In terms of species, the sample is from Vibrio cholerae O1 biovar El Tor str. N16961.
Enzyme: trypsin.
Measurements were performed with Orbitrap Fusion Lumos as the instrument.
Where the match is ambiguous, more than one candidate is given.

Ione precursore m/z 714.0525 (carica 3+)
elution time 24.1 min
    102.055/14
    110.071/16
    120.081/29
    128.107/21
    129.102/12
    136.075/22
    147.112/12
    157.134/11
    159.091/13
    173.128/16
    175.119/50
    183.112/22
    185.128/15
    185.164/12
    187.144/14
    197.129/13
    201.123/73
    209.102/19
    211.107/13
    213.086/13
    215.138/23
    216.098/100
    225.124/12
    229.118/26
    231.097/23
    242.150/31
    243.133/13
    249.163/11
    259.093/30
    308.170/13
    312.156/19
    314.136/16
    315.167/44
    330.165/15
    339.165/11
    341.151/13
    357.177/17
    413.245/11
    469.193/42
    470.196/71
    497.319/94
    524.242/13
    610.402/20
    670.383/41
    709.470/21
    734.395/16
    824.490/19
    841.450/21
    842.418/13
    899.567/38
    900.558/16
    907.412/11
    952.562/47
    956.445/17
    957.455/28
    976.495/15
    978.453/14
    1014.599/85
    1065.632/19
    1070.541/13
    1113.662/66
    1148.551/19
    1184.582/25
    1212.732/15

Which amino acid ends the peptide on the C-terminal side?
Arginine (R).

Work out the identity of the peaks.
175.119: y(1)+ +R
497.319: y(4)+ +PPK
249.163: y(4)++
610.402: y(5)+ +L
709.470: y(6)+ +V
824.490: y(7)+ +D
952.562: y(8)+ +Q
1065.632: y(9)+ +I
734.395: y(12)++ +ESW
229.118: b(2)+ +EV
330.165: b(3)+ +T
211.107: b(2)-H2O+
312.156: b(3)-H2O+
102.055: a(1)+
201.123: a(2)+
357.177: int. IQD
159.091: immonium W

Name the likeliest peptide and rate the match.
EVTETIESWIQDVLPPKR (very likely, 90%)
Probable second peptide in the scan: TNVVDGQLTIIVR [z=2] - b(2)+ 216.098, b(3)+ 315.167, y(8)+ 899.567, y(9)+ 1014.599, y(10)+ 1113.662, y(11)+ 1212.732